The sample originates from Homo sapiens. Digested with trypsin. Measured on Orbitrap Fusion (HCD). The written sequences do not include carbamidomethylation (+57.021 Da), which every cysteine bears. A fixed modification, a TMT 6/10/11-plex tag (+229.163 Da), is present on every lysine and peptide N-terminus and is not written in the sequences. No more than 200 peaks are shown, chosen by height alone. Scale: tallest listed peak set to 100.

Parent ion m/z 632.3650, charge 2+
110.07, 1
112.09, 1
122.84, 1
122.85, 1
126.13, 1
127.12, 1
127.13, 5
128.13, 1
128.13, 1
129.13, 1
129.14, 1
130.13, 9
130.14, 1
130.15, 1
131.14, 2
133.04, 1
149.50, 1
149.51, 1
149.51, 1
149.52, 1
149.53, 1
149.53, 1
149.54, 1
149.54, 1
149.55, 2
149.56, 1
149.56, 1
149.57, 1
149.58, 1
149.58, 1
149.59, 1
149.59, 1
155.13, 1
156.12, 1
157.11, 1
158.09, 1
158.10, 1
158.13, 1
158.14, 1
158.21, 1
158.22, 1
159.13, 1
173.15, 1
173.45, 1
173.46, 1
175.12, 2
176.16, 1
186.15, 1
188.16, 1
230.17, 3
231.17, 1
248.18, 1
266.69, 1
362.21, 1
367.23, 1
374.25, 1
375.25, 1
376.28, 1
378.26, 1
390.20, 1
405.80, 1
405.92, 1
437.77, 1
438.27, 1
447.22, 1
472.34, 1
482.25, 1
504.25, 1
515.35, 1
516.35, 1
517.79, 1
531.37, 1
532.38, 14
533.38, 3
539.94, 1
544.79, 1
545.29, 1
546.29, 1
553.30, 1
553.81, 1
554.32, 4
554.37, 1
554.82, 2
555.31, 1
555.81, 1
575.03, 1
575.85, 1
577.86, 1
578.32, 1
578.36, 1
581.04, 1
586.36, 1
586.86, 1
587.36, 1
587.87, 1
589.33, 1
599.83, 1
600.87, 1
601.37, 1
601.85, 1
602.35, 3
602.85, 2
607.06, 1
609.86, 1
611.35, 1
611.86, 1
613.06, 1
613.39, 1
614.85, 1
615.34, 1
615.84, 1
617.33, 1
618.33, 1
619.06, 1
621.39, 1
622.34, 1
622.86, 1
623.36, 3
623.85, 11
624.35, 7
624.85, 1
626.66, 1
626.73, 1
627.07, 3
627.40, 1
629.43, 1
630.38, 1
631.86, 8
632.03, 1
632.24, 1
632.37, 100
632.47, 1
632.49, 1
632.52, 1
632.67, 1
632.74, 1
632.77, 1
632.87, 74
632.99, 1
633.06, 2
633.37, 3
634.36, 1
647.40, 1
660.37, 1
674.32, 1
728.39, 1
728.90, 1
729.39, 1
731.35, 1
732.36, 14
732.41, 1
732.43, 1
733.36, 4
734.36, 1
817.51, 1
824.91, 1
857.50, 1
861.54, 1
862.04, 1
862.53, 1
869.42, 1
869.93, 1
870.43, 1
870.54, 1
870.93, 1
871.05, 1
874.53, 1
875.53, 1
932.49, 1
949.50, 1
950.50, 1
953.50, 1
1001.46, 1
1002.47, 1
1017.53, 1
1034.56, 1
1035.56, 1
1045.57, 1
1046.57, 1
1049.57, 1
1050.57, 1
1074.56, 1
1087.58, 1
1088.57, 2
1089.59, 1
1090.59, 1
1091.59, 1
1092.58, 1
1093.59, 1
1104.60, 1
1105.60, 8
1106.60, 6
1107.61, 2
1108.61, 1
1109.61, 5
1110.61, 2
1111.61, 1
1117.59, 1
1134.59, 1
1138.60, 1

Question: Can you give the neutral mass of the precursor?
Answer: 1262.715 Da; that is (m/z − 1.00728) times 2.

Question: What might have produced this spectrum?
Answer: CGGIDKR (secure, 99%)

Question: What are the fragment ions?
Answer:
112.09 Imm-R-17
126.13 tag reporter
127.12 tag reporter
127.13 tag reporter
128.13 tag reporter
128.13 tag reporter
129.13 tag reporter
129.14 tag reporter
130.13 tag reporter
130.14 tag reporter
130.15 tag reporter
131.14 tag reporter
133.04 Imm-C(cam)
157.11 y1-18
175.12 y1
230.17 tag ion
231.17 tag ion isotope
362.21 a1
390.20 b1
437.77 y6^2+
438.27 y6^2+ isotope
447.22 b2
504.25 b3
515.35 y2-17
516.35 y2-17 isotope
532.38 y2
533.38 y2 isotope
589.33 a4
617.33 b4
618.33 b4 isotope
623.36 prec-18^2+
623.85 prec-17^2+
624.35 prec-17^2+ isotope
624.85 prec-17^2+ 2nd isotope
630.38 y3-17
632.37 prec^2+
647.40 y3
732.36 b5
733.36 b5 isotope
734.36 b5 2nd isotope
817.51 y5
857.50 y6-17
874.53 y6
875.53 y6 isotope

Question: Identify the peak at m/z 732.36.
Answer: m/z 732.36 = b5; the first 5 residues (CGGID), charge 1+.